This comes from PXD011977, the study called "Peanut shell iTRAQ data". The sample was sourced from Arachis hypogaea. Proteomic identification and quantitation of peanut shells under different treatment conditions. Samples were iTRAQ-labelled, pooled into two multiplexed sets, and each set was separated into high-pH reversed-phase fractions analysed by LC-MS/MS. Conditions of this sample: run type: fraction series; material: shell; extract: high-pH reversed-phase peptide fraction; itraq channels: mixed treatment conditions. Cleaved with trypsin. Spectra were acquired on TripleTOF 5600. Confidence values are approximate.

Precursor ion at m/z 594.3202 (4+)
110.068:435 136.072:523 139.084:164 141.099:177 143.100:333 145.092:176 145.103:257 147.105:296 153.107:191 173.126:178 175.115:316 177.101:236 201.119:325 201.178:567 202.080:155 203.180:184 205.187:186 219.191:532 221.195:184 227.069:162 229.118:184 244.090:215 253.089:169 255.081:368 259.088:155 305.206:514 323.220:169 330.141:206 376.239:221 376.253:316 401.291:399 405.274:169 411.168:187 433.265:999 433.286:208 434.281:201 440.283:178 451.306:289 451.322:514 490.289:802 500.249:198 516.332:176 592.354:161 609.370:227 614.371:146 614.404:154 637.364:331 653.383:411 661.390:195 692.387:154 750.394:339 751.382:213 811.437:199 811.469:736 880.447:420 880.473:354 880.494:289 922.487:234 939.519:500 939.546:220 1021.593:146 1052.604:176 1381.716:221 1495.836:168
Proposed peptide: [+304.2054]-QGFQDIGANSLQSAHDLLR
Chance of being right: 0.99
Modified residues: an iTRAQ 8-plex tag on the N-terminus; Elemental formula: C95[13C]7H164N31[15N]O33; Error: +7.3 ppm; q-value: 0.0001; Precursor neutral mass: 2373.252 Da; Order taken from the database: Q4-D5, G7-S10, S13-A14, H15-D16, L17-R19
Explained peaks:
mz,ion
401.291,y3
653.383,y5
811.437,y7
939.519,y8
1052.604,y9
1381.716,y13
433.265,b1
490.289,b2
637.364,b3
880.447,b5
922.487,y8-NH3
405.274,a1
609.370,a3
330.141,int(GANS)